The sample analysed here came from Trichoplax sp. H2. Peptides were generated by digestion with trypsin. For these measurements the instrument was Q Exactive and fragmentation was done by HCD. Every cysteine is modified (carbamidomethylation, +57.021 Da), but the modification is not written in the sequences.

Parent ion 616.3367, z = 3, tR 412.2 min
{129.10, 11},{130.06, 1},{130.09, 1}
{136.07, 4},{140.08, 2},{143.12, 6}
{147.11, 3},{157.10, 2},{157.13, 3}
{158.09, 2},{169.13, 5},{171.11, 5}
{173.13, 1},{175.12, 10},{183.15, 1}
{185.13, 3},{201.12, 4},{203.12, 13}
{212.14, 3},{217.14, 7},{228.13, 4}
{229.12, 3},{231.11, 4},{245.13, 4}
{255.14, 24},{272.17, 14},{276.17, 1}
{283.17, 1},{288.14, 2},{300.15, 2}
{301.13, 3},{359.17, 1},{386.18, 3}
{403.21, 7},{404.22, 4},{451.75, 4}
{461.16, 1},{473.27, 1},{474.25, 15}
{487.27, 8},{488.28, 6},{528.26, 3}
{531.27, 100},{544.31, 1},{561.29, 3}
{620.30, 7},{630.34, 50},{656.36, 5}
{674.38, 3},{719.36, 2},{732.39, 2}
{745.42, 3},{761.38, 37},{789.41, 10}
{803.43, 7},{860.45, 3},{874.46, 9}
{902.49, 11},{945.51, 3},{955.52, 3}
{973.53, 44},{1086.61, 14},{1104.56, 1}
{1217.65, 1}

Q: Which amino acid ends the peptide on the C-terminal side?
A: Arginine, symbol R.

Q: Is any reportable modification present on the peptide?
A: No reportable modification.

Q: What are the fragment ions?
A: y_1 at 175.12, y_2 at 272.17, y_3 at 403.21, y_4 at 474.25, y_5 at 531.27, y_6 at 630.34, y_7 at 761.38, y_8 at 874.46, b_2 at 171.11, b_5 at 561.29, b_6 at 674.38, b_7 at 789.41, b_8 at 902.49, b_8 2+ at 451.75, b_9 at 973.53, b_9 2+ at 487.27, b_10 at 1086.61, b_11 at 1217.65, y_1-NH3 at 158.09, y_2-NH3 at 255.14, y_3-NH3 at 386.18, y_4-NH3 2+ at 229.12, b_9-H2O at 955.52, a_2 at 143.12, internal VG-CO at 129.10, internal VG at 157.10, internal LA-CO at 157.13, internal LA at 185.13, internal MV-CO at 203.12, internal IM-CO at 217.14, internal VGA at 228.13, internal MV at 231.11, internal IM at 245.13, internal FK at 276.17, internal MVG at 288.14, internal DLA at 300.15, internal MVGA at 359.17

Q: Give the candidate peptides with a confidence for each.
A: VAFKDIDLAIMVGAMPR
How sure: 99%
Next best: none